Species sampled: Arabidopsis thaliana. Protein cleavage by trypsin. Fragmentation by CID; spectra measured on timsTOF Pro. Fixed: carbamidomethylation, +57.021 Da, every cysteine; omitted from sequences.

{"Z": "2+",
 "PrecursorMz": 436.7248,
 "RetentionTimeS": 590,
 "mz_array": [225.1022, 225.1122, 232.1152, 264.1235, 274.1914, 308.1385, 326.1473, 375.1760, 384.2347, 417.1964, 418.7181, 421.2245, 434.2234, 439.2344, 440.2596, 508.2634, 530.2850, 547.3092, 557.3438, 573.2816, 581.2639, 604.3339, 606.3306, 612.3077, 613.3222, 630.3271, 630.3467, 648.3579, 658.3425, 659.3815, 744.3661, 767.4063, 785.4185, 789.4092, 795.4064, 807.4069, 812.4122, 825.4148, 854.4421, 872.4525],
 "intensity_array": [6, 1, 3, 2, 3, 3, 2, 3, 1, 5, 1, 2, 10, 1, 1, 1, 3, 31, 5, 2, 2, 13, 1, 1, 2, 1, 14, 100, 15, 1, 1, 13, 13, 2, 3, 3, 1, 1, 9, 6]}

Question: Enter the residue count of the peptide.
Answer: The peptide is 7 residues long.

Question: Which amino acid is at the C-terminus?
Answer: Arginine (R)

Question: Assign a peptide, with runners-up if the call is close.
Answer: SHTLCVR
Conf.: confident

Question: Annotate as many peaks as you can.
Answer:
225.1022  b2
274.1914  y2
308.1385  b3-H2O
326.1473  b3
375.1760  int TLC
417.1964  y3-NH3
421.2245  b4-H2O
434.2234  y3
439.2344  b4
530.2850  y4-NH3
547.3092  y4
630.3467  y5-H2O
648.3579  y5
767.4063  y6-H2O
785.4185  y6
872.4525  precursor

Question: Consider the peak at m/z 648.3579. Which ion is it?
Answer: Peak at m/z 648.3579, assigned y5: the last 5 residues (TLCVR), charge 1+.

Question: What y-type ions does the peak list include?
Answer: y2, y3, y4, y5 and y6.